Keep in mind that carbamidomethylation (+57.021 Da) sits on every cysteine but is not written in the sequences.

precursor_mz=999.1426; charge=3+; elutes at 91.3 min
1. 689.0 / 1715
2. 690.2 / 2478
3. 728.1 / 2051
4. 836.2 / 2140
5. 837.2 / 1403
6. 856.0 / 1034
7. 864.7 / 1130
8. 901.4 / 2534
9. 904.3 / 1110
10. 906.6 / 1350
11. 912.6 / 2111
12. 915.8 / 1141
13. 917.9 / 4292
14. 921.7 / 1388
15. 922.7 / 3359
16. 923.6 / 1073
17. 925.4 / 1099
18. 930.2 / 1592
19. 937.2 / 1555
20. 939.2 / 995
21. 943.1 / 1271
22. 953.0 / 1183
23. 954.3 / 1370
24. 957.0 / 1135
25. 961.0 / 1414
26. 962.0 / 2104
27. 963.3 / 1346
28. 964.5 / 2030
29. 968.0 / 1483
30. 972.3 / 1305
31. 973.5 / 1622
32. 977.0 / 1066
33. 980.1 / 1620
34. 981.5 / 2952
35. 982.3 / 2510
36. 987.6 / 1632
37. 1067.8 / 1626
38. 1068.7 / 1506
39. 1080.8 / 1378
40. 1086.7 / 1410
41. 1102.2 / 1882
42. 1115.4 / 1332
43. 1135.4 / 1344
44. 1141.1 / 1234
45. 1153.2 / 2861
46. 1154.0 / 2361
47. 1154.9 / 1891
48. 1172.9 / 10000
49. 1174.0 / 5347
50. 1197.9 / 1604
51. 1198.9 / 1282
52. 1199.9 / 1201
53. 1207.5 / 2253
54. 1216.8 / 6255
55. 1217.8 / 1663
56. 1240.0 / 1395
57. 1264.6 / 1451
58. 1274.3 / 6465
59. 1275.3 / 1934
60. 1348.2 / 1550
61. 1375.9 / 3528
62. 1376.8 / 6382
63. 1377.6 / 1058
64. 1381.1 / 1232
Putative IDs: {"LMGFDSPIFN[+0.9840]ALAHVLDSDDFPSSGVDK": "75%"}
Observed mass: 2994.406 Da
Annotated peaks:
1. 689.0 / 1715 y7
2. 690.2 / 2478 ?
3. 728.1 / 2051 ?
4. 836.2 / 2140 y8
5. 837.2 / 1403 y8 iso1
6. 856.0 / 1034 ?
7. 864.7 / 1130 ?
8. 901.4 / 2534 y17^2
9. 904.3 / 1110 ?
10. 906.6 / 1350 ?
11. 912.6 / 2111 ?
12. 915.8 / 1141 ?
13. 917.9 / 4292 y26^3
14. 921.7 / 1388 b17^2
15. 922.7 / 3359 ?
16. 923.6 / 1073 ?
17. 925.4 / 1099 ?
18. 930.2 / 1592 ?
19. 937.2 / 1555 ?
20. 939.2 / 995 ?
21. 943.1 / 1271 ?
22. 953.0 / 1183 ?
23. 954.3 / 1370 ?
24. 957.0 / 1135 ?
25. 961.0 / 1414 ?
26. 962.0 / 2104 ?
27. 963.3 / 1346 ?
28. 964.5 / 2030 ?
29. 968.0 / 1483 ?
30. 972.3 / 1305 ?
31. 973.5 / 1622 ?
32. 977.0 / 1066 ?
33. 980.1 / 1620 ?
34. 981.5 / 2952 ?
35. 982.3 / 2510 ?
36. 987.6 / 1632 ?
37. 1067.8 / 1626 y20^2
38. 1068.7 / 1506 ?
39. 1080.8 / 1378 ?
40. 1086.7 / 1410 ?
41. 1102.2 / 1882 ?
42. 1115.4 / 1332 ?
43. 1135.4 / 1344 ?
44. 1141.1 / 1234 ?
45. 1153.2 / 2861 y11
46. 1154.0 / 2361 ?
47. 1154.9 / 1891 ?
48. 1172.9 / 10000 y22^2
49. 1174.0 / 5347 ?
50. 1197.9 / 1604 ?
51. 1198.9 / 1282 ?
52. 1199.9 / 1201 ?
53. 1207.5 / 2253 ?
54. 1216.8 / 6255 y23^2
55. 1217.8 / 1663 ?
56. 1240.0 / 1395 ?
57. 1264.6 / 1451 ?
58. 1274.3 / 6465 y24^2
59. 1275.3 / 1934 ?
60. 1348.2 / 1550 ?
61. 1375.9 / 3528 y26^2
62. 1376.8 / 6382 ?
63. 1377.6 / 1058 ?
64. 1381.1 / 1232 ?

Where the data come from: Cleaved with trypsin. Precursors were fragmented using CID. MS2 resolution: low (0.5 m/z tolerance).